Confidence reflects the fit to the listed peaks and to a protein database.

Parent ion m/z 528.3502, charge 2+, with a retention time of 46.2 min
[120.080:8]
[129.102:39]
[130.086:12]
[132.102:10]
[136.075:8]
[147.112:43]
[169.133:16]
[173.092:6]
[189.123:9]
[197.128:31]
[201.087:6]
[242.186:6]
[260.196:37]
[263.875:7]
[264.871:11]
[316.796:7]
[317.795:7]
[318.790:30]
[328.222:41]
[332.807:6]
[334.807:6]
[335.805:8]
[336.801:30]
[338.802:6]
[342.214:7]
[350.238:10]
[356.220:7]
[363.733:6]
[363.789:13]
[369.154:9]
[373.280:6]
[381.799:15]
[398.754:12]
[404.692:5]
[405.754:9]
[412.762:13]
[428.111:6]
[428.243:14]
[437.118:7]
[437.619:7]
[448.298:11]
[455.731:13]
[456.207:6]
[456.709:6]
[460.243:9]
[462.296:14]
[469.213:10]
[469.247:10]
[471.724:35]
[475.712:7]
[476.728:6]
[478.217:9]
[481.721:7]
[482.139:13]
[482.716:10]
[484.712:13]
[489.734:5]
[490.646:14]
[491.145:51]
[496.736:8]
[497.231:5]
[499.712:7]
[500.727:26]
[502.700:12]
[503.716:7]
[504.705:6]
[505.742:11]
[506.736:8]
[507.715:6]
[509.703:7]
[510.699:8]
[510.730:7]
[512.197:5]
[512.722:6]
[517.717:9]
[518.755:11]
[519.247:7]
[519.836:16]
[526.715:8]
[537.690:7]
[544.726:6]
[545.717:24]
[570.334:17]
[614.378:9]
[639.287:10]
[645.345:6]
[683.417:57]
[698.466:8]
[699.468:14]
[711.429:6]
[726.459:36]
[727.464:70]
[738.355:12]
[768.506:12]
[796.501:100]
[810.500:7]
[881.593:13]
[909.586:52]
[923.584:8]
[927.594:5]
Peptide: KRADVLLLK, 55%; alternatively NRSIVLLLK, 40%
Measured neutral mass: 1054.686 Da
Ion assignments, taking the likeliest candidate: 129.102 y1-H2O, 130.086 y1-NH3, 147.112 y1, 242.186 y2-H2O, 260.196 y2, 342.214 b6(2+), 373.280 y3, 398.754 b7(2+), 519.836 precursor-NH3(2+), 570.334 b5, 683.417 b6, 768.506 a7, 796.501 b7, 881.593 a8, 909.586 b8, 927.594 y8

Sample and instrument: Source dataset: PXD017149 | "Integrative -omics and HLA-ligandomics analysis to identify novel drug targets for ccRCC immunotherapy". The biological source of the sample is Homo sapiens. Experimental condition: material: tumor tissue; clinical group: clear cell renal cell carcinoma; extract: HLA class I peptides (W6/32 immunoprecipitation). No digest: the peptides were measured without adding a protease. Acquisition details: instrument LTQ Orbitrap, fragmentation HCD.